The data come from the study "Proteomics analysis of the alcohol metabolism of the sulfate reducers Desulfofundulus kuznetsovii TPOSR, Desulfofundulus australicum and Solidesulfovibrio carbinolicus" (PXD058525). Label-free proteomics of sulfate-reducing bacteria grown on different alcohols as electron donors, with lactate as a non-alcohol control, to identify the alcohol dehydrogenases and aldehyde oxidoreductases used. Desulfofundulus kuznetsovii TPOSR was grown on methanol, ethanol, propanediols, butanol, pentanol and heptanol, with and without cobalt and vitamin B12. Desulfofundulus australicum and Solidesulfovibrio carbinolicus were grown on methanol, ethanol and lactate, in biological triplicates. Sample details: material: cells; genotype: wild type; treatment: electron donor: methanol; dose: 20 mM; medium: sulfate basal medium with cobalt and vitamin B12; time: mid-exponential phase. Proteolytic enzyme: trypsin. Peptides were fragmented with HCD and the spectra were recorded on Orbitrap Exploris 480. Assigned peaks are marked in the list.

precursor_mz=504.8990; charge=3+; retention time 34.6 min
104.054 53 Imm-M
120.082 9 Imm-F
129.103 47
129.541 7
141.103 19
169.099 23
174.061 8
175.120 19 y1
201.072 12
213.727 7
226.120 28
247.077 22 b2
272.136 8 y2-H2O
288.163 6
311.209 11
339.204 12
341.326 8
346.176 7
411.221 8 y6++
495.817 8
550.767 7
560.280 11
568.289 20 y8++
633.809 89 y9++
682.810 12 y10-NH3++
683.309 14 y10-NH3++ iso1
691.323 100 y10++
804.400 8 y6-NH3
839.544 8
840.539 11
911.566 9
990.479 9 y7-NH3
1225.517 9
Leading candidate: MDMQWFLDRDR
Reliability: very high
Molecular formula: C65H97N19O19S2; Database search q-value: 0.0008; From protein: Esterase (C3Y92_13065, A0A4P6HM56); Residues: 1-11; Measured neutral mass: 1511.675 Da